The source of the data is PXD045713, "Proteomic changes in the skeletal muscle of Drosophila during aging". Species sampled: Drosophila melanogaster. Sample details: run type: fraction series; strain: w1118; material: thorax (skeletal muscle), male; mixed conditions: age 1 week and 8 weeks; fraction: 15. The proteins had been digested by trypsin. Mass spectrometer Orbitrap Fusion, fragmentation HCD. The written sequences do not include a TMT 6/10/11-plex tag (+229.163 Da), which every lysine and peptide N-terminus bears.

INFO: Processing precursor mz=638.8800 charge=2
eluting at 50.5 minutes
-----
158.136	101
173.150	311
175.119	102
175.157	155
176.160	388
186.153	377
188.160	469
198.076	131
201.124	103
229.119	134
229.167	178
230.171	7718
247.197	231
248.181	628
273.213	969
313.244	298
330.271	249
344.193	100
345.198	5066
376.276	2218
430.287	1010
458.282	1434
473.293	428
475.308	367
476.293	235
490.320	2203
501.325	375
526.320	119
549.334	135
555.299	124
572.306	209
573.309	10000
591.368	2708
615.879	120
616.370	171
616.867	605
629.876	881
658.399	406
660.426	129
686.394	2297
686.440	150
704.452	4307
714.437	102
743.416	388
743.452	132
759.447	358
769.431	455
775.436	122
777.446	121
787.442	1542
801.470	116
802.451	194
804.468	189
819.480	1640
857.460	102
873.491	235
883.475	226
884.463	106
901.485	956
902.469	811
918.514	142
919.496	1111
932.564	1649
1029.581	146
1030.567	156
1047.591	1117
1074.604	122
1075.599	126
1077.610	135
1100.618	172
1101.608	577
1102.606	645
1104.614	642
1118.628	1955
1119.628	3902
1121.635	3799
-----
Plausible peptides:
- DLDLTNK, probability 99%
Theoretical neutral mass: 1275.7440 Da
Error: +1.1 ppm
Intensity explained: 67%
Cleavages seen: 6 of 6
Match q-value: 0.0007
Neutral mass: 1275.745 Da
Stretches of unproven order: none
Peaks accounted for: 201.12 [int LD-CO], 229.12 [int LD], 230.17 [whole tag], 345.20 [b1], 376.28 [y1], 430.29 [a2], 458.28 [b2], 473.29 [y2-NH3], 490.32 [y2], 555.30 [b3-H2O], 573.31 [b3], 591.37 [y3], 629.88 [precursor-H2O++], 658.40 [a4], 686.39 [b4], 686.44 [y4-H2O], 704.45 [y4], 759.45 [a5], 769.43 [b5-H2O], 787.44 [b5], 801.47 [y5-H2O], 802.45 [y5-NH3], 819.48 [y5], 873.49 [a6], 883.48 [b6-H2O], 884.46 [b6-NH3], 901.49 [b6], 932.56 [y6]